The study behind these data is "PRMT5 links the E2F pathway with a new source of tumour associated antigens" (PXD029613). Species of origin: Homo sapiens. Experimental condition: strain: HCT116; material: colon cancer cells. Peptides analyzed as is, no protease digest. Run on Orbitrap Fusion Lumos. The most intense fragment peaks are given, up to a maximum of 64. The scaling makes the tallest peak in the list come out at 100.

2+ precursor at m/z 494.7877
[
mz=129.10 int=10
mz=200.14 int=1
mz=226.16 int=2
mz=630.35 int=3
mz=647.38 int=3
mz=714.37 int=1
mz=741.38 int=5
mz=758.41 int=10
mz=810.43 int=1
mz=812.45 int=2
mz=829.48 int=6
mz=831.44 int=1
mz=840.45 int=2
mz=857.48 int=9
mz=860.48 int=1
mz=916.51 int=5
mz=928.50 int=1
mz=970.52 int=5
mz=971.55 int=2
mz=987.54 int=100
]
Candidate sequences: {"KNHLHQVL": 0.99}
Modified residues: none
Molecular formula: C44H73N15O11
Error: -0.6 ppm
Matched intensity: 21%
Cleavages seen: 4 of 7
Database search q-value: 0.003
Neutral mass: 987.561 Da
Residues the ladder does not order: N2-H5
Fragment matches: y7+ at 860.48, b5+ at 630.35, b6+ at 758.41, b7+ at 857.48, b6-NH3+ at 741.38, b7-NH3+ at 840.45, a7+ at 829.48